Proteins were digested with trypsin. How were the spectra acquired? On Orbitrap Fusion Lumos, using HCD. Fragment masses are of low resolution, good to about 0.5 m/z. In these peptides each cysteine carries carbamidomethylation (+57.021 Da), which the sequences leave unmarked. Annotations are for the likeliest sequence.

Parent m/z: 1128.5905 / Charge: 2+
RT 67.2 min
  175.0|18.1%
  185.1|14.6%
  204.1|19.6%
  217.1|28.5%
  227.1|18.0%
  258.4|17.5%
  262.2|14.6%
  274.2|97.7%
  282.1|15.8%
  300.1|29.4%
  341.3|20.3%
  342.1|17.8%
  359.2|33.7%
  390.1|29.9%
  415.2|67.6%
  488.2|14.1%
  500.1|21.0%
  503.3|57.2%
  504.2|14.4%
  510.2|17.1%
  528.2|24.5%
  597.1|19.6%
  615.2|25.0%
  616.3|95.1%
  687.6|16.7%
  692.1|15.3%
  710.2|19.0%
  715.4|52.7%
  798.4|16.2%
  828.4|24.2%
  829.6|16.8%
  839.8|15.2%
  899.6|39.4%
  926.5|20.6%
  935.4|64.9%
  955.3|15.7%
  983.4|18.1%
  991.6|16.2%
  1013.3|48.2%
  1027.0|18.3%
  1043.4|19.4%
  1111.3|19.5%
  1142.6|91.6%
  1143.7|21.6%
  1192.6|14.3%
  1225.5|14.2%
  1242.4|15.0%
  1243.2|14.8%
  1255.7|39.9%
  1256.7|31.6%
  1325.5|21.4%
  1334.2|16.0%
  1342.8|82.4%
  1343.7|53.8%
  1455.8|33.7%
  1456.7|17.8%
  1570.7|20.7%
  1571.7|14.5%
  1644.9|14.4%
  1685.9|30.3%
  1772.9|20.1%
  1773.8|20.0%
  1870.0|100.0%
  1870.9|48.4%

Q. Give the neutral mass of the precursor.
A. Applying (m/z − 1.00728) × 2 yields 2255.166 Da.

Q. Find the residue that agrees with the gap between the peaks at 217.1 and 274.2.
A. The separation is 57.1, consistent with glycine (G) at residue mass 57.0.

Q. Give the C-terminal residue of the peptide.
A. Arginine, R.

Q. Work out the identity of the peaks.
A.
ion	m/z
y1	175.0
b2	217.1
y2	262.2
b3	274.2
a4	359.2
y3	390.1
y4	503.3
y4 M+1	504.2
y5	616.3
y6	715.4
y7	828.4
y8	899.6
y17-H2O 2+	926.5
y17 2+	935.4
b10-H2O	983.4
y9	1013.3
y10	1142.6
y10 M+1	1143.7
b12-H2O	1225.5
y11	1255.7
y11 M+1	1256.7
y12	1342.8
y12 M+1	1343.7
y13	1455.8
y13 M+1	1456.7
y14	1570.7
y14 M+1	1571.7
y15	1685.9
y16	1772.9
y16 M+1	1773.8
y17	1870.0
y17 M+1	1870.9

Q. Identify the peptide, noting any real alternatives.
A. SEGLPSDDLSIENALVILQSR
Confidence: near certain
Not ruled out: none

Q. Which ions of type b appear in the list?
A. b2 and b3.